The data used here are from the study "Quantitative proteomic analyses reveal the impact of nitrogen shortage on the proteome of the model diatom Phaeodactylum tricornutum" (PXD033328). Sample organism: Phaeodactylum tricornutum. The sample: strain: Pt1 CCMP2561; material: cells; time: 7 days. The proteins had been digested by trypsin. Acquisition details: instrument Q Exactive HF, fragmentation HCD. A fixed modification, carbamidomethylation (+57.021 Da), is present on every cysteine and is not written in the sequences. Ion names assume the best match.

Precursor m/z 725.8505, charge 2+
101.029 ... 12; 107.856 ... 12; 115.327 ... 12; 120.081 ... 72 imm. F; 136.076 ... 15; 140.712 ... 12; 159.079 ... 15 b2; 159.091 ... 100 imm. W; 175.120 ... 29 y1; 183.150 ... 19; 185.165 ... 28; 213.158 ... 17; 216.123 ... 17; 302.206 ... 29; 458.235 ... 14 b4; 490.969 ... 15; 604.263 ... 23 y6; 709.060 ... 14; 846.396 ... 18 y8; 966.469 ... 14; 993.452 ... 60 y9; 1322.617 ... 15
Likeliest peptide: TGLWFEIGDDAAR
How sure: fairly high, 90%
PTMs: none
Molecular formula: C65H95N17O21
Precursor mass error: -1.7 ppm
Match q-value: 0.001